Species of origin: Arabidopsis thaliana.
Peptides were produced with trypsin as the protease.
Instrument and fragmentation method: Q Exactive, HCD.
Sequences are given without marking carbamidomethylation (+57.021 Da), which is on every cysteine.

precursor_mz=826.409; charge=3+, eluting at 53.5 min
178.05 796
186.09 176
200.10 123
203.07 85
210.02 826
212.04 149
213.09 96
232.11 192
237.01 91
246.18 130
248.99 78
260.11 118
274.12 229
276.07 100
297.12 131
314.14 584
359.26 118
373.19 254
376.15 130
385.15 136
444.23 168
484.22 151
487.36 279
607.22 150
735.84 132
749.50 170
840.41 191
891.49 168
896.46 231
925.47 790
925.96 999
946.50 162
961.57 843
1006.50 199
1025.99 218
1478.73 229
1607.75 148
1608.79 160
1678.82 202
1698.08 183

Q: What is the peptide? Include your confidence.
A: {"NAQLCVLAEDCNQPDYVKLVK": "99%"}

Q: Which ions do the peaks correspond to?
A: 246.18 = y2, 359.26 = y3, 487.36 = y4, 749.50 = y6, 961.57 = y8, 1478.73 = y12, 1607.75 = y13, 1678.82 = y14, 896.46 = y15^2, 1025.99 = y17^2, 186.09 = b2, 314.14 = b3, 297.12 = b3-NH3, 373.19 = int(LCV), 376.15 = int(PDY), 444.23 = int(CVLA)